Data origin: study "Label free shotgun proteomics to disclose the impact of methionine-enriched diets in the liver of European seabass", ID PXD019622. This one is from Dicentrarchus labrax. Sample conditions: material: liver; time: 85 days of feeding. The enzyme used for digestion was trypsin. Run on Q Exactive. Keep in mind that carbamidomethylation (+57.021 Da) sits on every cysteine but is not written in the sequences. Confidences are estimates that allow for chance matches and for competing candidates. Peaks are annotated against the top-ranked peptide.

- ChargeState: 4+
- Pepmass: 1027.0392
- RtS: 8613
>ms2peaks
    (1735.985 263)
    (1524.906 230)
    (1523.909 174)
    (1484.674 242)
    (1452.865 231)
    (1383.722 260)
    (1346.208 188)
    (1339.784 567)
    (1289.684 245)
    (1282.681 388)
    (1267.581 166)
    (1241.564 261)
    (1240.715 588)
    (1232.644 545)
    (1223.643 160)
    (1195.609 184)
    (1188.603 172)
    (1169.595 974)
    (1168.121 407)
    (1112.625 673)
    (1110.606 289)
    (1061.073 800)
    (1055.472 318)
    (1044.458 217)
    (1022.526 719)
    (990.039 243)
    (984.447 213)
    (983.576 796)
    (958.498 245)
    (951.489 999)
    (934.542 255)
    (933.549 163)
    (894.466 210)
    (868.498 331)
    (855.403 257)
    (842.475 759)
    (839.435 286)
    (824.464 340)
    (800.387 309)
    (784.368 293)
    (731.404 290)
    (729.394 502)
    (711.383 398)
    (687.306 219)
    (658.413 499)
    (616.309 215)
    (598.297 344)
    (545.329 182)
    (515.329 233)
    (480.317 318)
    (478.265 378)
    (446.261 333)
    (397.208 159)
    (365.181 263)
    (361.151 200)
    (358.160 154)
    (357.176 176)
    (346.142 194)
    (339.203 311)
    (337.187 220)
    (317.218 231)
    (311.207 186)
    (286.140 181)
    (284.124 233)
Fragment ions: 317.218 y3 +GIK, 446.261 y4 +E, 545.329 y5 +V, 658.413 y6 +I, 983.576 y9 +PID, 1112.625 y10 +E, 1240.715 y11 +K, 1339.784 y12 +V, 1452.865 y13 +I, 1523.909 y14 +A, 1735.985 y16 +PD, 868.498 y16++, 990.039 y18++ +EN, 1061.073 y20++ +AA, 1110.606 y21++ +V, 1168.121 y22++ +D, 1232.644 y23++ +E, 1346.208 y25++ +NI, 616.309 b6, 729.394 b7 +L, 842.475 b8 +I, 1223.643 y23-H2O++, 346.142 b3-NH3, 598.297 b6-H2O, 711.383 b7-H2O, 824.464 b8-H2O, 284.124 int(PDA), 286.140 int(DVA), 357.176 int(NIE), 358.160 int(IED), 397.208 int(PDAI), 480.317 int(PVLIG), 1524.906 y14 isotope
Leading candidate: SFQGPVLIGSSQGGVNIEDVAAENPDAIVKEPIDIVEGIK, 99%
Modified residues: none
Chemical formula: C181H294N46O62
Monoisotopic mass: 4104.1267 Da
Error: +0.2 ppm
Intensity explained: 55%
Precursor neutral mass: 4104.128 Da
Residues the ladder does not order: S1-V6, G9-V15, N16-I17, E23-N24, P25-D26, P32-D34, G38-K40